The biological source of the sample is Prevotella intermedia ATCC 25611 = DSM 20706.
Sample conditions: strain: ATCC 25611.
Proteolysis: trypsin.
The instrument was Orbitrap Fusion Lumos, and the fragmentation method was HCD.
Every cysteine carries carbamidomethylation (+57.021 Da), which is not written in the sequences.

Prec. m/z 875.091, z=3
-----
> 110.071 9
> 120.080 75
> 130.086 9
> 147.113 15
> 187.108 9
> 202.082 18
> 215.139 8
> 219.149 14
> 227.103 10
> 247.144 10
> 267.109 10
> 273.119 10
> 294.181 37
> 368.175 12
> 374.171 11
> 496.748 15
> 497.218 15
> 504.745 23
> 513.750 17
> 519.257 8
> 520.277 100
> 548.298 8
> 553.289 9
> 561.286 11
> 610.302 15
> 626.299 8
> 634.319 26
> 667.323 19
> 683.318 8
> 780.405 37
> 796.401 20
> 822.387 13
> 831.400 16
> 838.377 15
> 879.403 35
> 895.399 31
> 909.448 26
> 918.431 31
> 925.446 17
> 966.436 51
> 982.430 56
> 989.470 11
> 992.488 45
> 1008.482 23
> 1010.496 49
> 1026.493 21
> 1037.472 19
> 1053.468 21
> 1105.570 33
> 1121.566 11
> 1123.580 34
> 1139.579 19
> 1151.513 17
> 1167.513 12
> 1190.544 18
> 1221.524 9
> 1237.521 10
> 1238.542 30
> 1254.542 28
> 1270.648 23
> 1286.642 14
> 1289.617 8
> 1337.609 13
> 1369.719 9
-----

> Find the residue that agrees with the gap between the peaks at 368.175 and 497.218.
Gap 129.043: glutamate (E), residue mass 129.043.

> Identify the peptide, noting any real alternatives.
VMHELGIETLFVSNASGGM(ox)NPEFK
Estimated probability: 0.99

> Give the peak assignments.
[(147.113, "y1"), (294.181, "y2"), (520.277, "y4"), (634.319, "y5"), (838.377, "y7"), (895.399, "y8"), (982.430, "y9"), (1053.468, "y10"), (1167.513, "y11"), (1254.542, "y12"), (368.175, "b3"), (497.218, "b4"), (610.302, "b5"), (667.323, "b6"), (780.405, "b7"), (909.448, "b8"), (1010.496, "b9"), (1123.580, "b10"), (1270.648, "b11"), (1369.719, "b12"), (130.086, "y1-NH3"), (831.400, "y8-CH4SO"), (918.431, "y9-CH4SO"), (989.470, "y10-CH4SO"), (1190.544, "y12-CH4SO"), (1237.521, "y12-NH3"), (1289.617, "y13-CH4SO"), (992.488, "b9-H2O"), (496.748, "b9-H2O^2"), (1105.570, "b10-H2O"), (553.289, "b10-H2O^2"), (187.108, "internal VS"), (202.082, "internal SN"), (215.139, "internal TL"), (219.149, "internal FV-CO"), (227.103, "internal PE"), (247.144, "internal FV"), (267.109, "internal HE"), (273.119, "internal SNA"), (374.171, "internal PEF"), (110.071, "immonium H"), (120.080, "immonium F")]

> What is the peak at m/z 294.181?
m/z 294.181 represents y2, namely the last 2 residues (FK), charge 1+.

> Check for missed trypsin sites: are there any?
It has none.

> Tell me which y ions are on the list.
y1, y2, y4, y5, y7, y8, y9, y10, y11 and y12.

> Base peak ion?
The peak at m/z 520.277 is the ion y4, which here means the last 4 residues (PEFK), charge 1+.